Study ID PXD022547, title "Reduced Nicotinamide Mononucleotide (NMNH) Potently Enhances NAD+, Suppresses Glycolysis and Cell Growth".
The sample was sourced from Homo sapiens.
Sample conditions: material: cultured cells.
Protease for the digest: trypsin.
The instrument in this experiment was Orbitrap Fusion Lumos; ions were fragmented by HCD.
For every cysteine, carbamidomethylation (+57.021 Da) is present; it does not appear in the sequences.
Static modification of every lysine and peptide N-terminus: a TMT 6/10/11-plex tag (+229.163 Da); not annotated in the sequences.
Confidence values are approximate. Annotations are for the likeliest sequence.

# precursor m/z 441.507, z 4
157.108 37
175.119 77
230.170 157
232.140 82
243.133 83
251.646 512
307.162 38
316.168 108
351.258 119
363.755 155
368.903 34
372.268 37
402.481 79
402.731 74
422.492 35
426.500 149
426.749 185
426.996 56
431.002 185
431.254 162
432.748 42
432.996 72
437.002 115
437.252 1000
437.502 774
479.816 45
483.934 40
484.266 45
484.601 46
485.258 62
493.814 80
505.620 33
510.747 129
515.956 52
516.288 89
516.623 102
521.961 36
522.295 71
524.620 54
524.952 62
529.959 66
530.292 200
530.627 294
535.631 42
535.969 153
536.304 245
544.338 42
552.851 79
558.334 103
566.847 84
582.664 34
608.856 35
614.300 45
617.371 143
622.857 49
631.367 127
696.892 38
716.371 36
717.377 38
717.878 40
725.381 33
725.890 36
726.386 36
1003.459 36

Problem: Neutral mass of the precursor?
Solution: The calculation (m/z − 1.00728) × 4 returns 1761.999 Da.

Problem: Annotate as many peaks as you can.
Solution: y1-H2O (157.108); y1 (175.119); tag ion (230.170); y2 (232.140); y4-NH3^2 (243.133); y4^2 (251.646); y5-H2O^2 (307.162); y5^2 (316.168); b2-NH3^2 (363.755); b2^2 (372.268); parent-H2O^4 (437.002); parent-NH3^4 (437.252); parent-NH3^4 M+1 (437.502); y4-NH3 (485.258); b4-NH3^2 (493.814); y8^2 (510.747); b5-NH3^2 (558.334); b5^2 (566.847); y5-NH3 (614.300); b6-NH3^2 (622.857); b6^2 (631.367); y8-NH3 (1003.459)

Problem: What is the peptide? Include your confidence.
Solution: KRPYEENRGR - 99%

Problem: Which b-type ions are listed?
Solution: b2, b5 and b6.

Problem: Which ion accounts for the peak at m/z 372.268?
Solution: m/z 372.268 is identified as b2^2, representing the first 2 residues (KR), charge 2+.

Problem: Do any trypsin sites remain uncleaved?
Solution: The count is 2, after K1 and R8.